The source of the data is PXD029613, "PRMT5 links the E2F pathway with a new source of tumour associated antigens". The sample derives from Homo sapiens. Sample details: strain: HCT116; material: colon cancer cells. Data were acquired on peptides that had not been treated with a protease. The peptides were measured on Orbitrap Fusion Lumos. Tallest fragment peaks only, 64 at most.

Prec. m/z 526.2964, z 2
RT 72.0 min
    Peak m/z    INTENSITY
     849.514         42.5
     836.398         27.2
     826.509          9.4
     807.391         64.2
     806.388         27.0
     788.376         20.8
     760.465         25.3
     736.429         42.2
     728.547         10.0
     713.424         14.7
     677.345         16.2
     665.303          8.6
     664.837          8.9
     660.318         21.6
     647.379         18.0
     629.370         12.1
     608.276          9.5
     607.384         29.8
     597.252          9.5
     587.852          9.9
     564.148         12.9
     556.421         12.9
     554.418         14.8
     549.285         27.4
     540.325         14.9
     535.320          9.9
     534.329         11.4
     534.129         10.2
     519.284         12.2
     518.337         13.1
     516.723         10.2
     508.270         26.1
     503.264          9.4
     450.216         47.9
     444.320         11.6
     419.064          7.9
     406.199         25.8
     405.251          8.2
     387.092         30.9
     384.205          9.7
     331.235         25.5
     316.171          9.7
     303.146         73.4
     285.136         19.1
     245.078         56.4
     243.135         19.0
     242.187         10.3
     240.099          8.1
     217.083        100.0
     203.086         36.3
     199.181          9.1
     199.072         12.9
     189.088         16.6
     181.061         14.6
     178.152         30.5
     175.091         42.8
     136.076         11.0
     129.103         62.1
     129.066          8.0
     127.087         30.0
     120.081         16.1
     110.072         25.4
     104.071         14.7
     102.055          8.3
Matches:
1. AMLEYLKIA: 0.99
Precursor error: -0.1 ppm
Matched intensity: 19%
Bond coverage: 5 of 8
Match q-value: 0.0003
From protein: Ezrin (EZR, P15311)
Taxon: Homo sapiens
Observed mass: 1050.578 Da
Order taken from the database: A1-M2, K7-A9
Fragment assignments: {"331.24": "y3", "444.32": "y4", "607.38": "y5", "736.43": "y6", "849.51": "y7", "203.09": "b2", "316.17": "b3", "608.28": "b5", "175.09": "a2", "102.06": "imm(E)", "136.08": "imm(Y)"}